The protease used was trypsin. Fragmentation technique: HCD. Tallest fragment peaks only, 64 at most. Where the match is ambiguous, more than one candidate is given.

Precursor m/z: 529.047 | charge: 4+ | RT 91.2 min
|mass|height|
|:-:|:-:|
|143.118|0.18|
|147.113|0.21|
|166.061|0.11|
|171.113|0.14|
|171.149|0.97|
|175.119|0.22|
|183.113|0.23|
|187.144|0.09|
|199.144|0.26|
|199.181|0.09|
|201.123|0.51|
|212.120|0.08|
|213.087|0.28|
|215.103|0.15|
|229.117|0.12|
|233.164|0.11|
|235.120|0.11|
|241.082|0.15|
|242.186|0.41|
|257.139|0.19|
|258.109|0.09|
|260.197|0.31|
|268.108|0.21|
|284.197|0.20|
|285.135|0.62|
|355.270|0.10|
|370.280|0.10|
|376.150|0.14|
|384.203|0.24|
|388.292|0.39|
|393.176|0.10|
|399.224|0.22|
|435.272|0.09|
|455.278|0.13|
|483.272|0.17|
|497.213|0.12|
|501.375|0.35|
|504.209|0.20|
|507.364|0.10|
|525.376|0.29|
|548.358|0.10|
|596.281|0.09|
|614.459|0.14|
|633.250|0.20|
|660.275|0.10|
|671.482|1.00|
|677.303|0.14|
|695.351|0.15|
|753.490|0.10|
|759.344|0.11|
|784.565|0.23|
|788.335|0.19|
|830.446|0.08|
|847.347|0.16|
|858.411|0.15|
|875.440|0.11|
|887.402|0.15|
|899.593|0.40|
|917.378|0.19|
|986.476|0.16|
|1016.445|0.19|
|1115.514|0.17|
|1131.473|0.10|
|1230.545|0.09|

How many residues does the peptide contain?
The peptide is 18 residues long.

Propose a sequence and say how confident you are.
VVFHPDYQEVDIGLIKLK (99%)

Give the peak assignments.
m/z 147.113: y1
m/z 171.149: a2
m/z 199.144: b2
m/z 242.186: y2-H2O
m/z 260.197: y2
m/z 284.197: internal IGL
m/z 355.270: internal LIK
m/z 370.280: y3-H2O
m/z 376.150: internal PDY
m/z 384.203: internal VFH
m/z 388.292: y3
m/z 399.224: internal DIGL
m/z 455.278: a4
m/z 483.272: b4
m/z 497.213: internal FHPD
m/z 501.375: y4
m/z 504.209: internal PDYQ
m/z 614.459: y5
m/z 633.250: internal PDYQE
m/z 671.482: y6
m/z 695.351: b6
m/z 784.565: y7
m/z 858.411: b7
m/z 899.593: y8
m/z 986.476: b8
m/z 1115.514: b9

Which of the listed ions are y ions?
y1, y2, y3, y4, y5, y6, y7 and y8.